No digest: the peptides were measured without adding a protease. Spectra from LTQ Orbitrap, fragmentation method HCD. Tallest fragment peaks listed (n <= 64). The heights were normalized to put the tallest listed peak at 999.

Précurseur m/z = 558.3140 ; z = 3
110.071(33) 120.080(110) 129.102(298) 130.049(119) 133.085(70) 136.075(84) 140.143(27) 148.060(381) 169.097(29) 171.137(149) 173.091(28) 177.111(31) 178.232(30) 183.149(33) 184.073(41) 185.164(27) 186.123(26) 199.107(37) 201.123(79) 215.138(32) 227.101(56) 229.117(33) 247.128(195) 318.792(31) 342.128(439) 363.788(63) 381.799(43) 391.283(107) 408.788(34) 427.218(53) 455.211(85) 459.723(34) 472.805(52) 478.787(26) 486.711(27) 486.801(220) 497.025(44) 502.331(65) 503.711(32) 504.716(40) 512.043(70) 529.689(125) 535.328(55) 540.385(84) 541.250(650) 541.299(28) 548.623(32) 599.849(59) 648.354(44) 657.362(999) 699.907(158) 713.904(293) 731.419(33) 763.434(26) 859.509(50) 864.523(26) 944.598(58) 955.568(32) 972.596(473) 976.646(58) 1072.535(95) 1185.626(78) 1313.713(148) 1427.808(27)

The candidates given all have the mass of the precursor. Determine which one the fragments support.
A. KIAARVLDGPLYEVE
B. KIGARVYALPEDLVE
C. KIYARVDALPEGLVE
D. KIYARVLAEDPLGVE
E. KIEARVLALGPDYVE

The answer is B. Matched fragment ions of the b and y series: 4 for A, 11 for B, 6 for C, 4 for D and 4 for E.

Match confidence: 98%
Marked peaks: y1 at 148.060 | y2 at 247.128 | b8 at 859.509 | b9 at 972.596 | b9++ at 486.801 | b10++ at 535.328 | b11++ at 599.849 | b12 at 1313.713 | b12++ at 657.362 | b13++ at 713.904 | b14++ at 763.434 | y1-H2O at 130.049 | y2-H2O at 229.117 | b4-NH3++ at 177.111 | b9-NH3 at 955.568 | b12-H2O++ at 648.354 | a9 at 944.598 | int(PE-CO) at 199.107 | int(PE) at 227.101 | int(PED) at 342.128 | int(LPED) at 455.211 | Imm-Y at 136.075